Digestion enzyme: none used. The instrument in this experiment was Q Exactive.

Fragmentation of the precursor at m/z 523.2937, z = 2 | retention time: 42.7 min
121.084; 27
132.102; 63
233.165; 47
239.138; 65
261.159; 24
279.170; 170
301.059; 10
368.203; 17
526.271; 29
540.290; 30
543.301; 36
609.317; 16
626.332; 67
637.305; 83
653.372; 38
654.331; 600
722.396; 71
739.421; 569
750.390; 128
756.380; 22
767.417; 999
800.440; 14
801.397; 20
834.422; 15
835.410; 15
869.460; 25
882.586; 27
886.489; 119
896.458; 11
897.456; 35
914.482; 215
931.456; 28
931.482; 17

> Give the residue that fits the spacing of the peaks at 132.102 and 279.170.
The gap amounts to 147.068; the matching residue is phenylalanine (F) at residue mass 147.068.

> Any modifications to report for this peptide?
No, nothing to report.

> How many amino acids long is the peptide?
Residue count: 9.

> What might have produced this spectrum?
NPRTGQLFL (prob. 99%)

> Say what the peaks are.
y1 at 132.10; y2 at 279.17; b3 at 368.20; b5 at 526.27; b6 at 654.33; b7 at 767.42; b8 at 914.48; y2-18 at 261.16; b6-17 at 637.31; b7-17 at 750.39; b8-17 at 897.46; a6 at 626.33; a7 at 739.42; a8 at 886.49; int PRTGQ at 540.29; int PRTGQL at 653.37

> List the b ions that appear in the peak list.
b3, b5, b6, b7 and b8.

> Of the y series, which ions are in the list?
y1 and y2.